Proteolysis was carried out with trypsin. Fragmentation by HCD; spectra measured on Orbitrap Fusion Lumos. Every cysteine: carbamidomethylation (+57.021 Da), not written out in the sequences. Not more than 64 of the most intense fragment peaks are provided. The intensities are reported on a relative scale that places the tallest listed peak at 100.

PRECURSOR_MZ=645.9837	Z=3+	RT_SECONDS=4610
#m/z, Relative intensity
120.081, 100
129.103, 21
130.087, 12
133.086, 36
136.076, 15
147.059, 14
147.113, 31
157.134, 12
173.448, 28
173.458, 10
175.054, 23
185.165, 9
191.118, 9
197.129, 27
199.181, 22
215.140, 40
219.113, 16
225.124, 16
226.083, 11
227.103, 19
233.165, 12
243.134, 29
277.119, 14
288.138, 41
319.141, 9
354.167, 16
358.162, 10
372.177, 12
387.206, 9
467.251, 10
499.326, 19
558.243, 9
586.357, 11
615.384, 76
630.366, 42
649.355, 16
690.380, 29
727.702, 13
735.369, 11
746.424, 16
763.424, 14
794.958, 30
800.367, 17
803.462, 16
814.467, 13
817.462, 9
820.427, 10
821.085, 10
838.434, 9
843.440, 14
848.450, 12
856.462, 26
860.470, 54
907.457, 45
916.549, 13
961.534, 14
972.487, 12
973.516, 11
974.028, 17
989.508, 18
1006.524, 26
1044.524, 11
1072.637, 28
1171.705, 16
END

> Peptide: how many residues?
It contains 17 residues.

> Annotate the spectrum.
120.081 is imm. F; 615.384 is y6; 860.470 is y8; 215.140 is a2; 147.113 is y1; 243.134 is b2; 129.103 is y1-H2O; 989.508 is y9; 800.367 is b7; 746.424 is y7; 354.167 is b3-H2O; 225.124 is b2-H2O; 843.440 is y8-NH3; 372.177 is b3; 972.487 is y9-NH3; 130.087 is y1-NH3; 358.162 is internal LED; 467.251 is b4-H2O

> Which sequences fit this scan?
EIELEDAFENMGAQLVK
Match confidence: secure